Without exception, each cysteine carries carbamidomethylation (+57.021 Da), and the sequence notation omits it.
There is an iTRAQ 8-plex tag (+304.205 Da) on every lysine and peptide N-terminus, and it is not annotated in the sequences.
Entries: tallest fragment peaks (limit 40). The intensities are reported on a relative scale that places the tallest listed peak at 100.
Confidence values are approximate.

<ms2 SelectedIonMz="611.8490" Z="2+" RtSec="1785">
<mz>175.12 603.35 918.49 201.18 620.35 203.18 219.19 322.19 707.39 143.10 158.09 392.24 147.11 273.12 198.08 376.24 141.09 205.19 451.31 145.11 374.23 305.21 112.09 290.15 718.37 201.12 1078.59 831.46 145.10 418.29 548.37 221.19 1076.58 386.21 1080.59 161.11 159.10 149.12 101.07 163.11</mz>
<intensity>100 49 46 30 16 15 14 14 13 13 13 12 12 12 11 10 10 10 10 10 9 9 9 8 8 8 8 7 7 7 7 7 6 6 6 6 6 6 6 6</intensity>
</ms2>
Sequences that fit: {"SLDSLLDR": 0.99}
Modifications: only the fixed ones
Chemical formula: C45[13C]7H91N14[15N]O18
Calculated monoisotopic mass: 1221.6872 Da
Protein match: Chaperone protein ClpB (clpB1, B0JKF2)
Position in protein: 88-95
Observed mass: 1221.683 Da
Assigned peaks:
  112.09 R-NH3 immonium
  158.09 y(1)-NH3
  175.12 y(1)
  201.12 internal SL
  273.12 y(2)-NH3
  290.15 y(2)
  386.21 y(3)-NH3
  392.24 b(1)
  603.35 y(5)
  620.35 b(3)
  707.39 b(4)
  718.37 y(6)
  831.46 y(7)

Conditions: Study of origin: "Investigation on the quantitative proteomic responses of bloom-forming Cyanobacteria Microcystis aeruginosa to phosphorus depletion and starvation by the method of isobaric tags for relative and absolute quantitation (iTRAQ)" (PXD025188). The analysed material came from Microcystis aeruginosa. Recorded for this sample: strain: FACHB-905; material: cells; medium: BG-11 with varied phosphorus; time: 7 days; mixed conditions: phosphorus 5.4 mg/L (2 replicates), 0.054 mg/L (3 replicates), 0 mg/L (3 replicates); fraction: SCX fraction 5. Digestion of the proteins employed trypsin. Instrument and fragmentation method: Q Exactive HF, HCD.